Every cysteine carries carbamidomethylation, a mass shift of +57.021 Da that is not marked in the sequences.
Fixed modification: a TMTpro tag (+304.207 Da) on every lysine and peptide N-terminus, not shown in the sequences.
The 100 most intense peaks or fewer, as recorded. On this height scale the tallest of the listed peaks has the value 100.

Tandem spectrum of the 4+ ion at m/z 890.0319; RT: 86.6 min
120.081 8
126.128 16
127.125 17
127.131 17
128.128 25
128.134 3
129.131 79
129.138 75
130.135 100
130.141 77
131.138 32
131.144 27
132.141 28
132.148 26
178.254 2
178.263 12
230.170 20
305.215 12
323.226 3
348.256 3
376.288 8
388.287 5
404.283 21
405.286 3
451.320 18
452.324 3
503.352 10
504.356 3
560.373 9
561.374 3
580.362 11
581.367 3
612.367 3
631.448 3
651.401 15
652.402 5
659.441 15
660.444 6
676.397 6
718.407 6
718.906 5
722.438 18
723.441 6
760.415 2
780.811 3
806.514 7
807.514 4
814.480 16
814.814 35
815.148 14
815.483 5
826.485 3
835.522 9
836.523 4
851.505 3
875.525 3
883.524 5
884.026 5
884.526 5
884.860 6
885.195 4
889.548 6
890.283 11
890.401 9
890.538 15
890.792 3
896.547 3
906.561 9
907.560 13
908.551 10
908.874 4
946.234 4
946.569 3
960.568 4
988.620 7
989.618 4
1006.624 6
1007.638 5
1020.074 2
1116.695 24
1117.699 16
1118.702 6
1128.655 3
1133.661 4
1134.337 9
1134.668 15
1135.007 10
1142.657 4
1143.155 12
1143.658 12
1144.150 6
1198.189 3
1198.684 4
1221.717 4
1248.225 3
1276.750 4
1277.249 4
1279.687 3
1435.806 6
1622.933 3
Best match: VVGVFTVPDKDGKADPLALAAEK (prob. 99%)
Elemental formula: C138[13C]28H274N30[15N]8O45 | Monoisotopic mass: 3556.1022 Da | Precursor error: -1.1 ppm | Intensity explained: 77% | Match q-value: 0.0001 | Source protein: Mitochondrial 10-formyltetrahydrofolate dehydrogenase (Aldh1l2, Q8K009) | Position in protein: 48-70 | Protein's organism: Mus musculus
Peak labels: {"120.081": "F immonium", "126.128": "tag reporter", "127.125": "tag reporter", "127.131": "tag reporter", "128.128": "tag reporter", "128.134": "tag reporter", "129.131": "tag reporter", "129.138": "tag reporter", "130.135": "tag reporter", "130.141": "tag reporter", "131.138": "tag reporter", "131.144": "tag reporter", "132.141": "tag reporter", "132.148": "tag reporter", "305.215": "whole tag", "376.288": "a_1", "404.283": "b_1", "405.286": "b_1 iso1", "451.320": "y_1", "452.324": "y_1 iso1", "503.352": "b_2", "504.356": "b_2 iso1", "560.373": "b_3", "561.374": "b_3 iso1", "580.362": "y_2", "581.367": "y_2 iso1", "631.448": "a_4", "651.401": "y_3", "652.402": "y_3 iso1", "659.441": "b_4", "660.444": "b_4 iso1", "676.397": "internal DGKA", "722.438": "y_4", "723.441": "y_4 iso1", "760.415": "internal PDKD", "806.514": "b_5", "807.514": "b_5 iso1", "814.480": "b_15+++", "814.814": "b_15+++ iso1", "815.148": "b_15+++ iso2", "815.483": "b_15+++ iso3", "835.522": "y_5", "836.523": "y_5 iso1", "883.524": "b_11++", "884.026": "b_11++ iso1", "884.526": "b_11++ iso2", "896.547": "y_12++", "906.561": "y_6", "907.560": "b_6", "988.620": "b_7-H2O", "989.618": "b_7-H2O iso1", "1006.624": "b_7", "1116.695": "y_8", "1117.699": "y_8 iso1", "1118.702": "y_8 iso2"}

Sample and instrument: The analysed material came from Mus musculus. Conditions of this sample: material: heart. The proteins underwent trypsin digestion. Fragment spectra were generated by HCD and measured on Orbitrap Fusion Lumos.